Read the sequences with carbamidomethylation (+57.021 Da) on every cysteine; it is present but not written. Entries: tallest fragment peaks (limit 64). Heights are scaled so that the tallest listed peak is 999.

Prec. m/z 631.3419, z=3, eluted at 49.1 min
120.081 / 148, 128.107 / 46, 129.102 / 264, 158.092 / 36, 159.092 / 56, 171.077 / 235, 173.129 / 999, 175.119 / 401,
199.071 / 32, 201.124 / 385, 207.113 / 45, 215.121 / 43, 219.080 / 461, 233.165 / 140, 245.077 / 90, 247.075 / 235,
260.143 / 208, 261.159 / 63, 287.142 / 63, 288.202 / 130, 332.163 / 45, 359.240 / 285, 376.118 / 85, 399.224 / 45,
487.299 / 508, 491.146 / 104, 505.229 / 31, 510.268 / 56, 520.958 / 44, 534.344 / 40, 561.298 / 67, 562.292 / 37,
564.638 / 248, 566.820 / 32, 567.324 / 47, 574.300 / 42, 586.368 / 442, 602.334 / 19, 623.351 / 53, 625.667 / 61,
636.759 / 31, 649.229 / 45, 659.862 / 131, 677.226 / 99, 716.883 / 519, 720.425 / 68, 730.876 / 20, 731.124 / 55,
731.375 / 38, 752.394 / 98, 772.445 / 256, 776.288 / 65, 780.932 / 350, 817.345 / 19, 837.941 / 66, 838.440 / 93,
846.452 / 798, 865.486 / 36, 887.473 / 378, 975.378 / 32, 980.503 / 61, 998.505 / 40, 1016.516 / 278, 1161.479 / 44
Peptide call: SIMKNWQQRWFVLR
Chance of being right: 0.99
Modifications: none
Elemental formula: C88H134N26O19S
Precursor error: -0.0 ppm
Species: Homo sapiens
Measured neutral mass: 1891.004 Da
Stretches of unproven order: Q7-R9, F11-V12
Identified fragments:
175.12: y1
288.20: y2
534.34: y4
720.43: y5
566.82: y8^2
659.86: y9^2
716.88: y10^2
780.93: y11^2
520.96: y11^3
846.45: y12^2
564.64: y12^3
602.33: y13^3
201.12: b2
332.16: b3
574.30: b5
158.09: y1-17
837.94: y12-17^2
173.13: a2
625.67: precursor-17^3
260.14: int. MK
120.08: imm. F
159.09: imm. W
838.44: y12-17^2+i
Likely interfering peptide: DMEDWVQAIR, 2+, precursor 631.80. Ions: b2 247.08, y3 359.24, b3 376.12, y4 487.30, b4 491.15, y5 586.37, b5 677.23, y6 772.45, b6 776.29, y7 887.47, y8 1016.52

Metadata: Species: Homo sapiens. Digestion enzyme: trypsin. Fragmentation mode: HCD.